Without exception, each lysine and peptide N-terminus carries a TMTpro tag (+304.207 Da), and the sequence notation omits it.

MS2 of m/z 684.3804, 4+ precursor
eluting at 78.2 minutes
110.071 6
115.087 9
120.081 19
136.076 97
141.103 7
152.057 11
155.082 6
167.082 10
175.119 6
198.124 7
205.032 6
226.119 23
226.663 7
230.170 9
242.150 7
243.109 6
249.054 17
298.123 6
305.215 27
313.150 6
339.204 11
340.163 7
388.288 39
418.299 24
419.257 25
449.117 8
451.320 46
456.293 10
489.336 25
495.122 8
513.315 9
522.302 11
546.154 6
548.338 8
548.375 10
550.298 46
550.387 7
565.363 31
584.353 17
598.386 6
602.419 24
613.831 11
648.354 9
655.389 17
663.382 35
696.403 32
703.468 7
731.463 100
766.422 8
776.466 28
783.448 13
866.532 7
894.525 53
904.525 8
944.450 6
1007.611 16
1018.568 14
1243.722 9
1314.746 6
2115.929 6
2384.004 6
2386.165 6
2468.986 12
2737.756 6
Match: NMLLQNPQLAYALLQAQVVM[Oxidation]R
Chance of being right: 90%
Modifications: oxidation on M20
Mass error: -2.5 ppm
Share of listed intensity explained: 37%
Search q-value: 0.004
Measured neutral mass: 2733.492 Da
Residues the ladder does not order: P7-A16, Q17-M20
Peak assignments: imm(Y) at 136.076 | y1 at 175.119 | intact tag at 305.215 | internal PQL at 339.204 | internal QNP at 340.163 | b1 at 419.257 | y4-64 at 456.293 | a2 at 522.302 | b2 at 550.298 | y5-64 at 584.353 | y5 at 648.354 | y6-64 at 655.389 | b3 at 663.382 | b4 at 776.466 | y7-64 at 783.448 | b5 at 904.525 | b6 at 1018.568 | y11-64 at 1243.722 | y12-64 at 1314.746

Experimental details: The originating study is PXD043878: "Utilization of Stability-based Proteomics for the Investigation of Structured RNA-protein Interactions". Origin (species): Homo sapiens. Sample details: strain: LNCaP; material: nuclear lysate. Proteolysis was carried out with trypsin. The measurements used Orbitrap Exploris 480 as the mass spectrometer and HCD for fragmentation.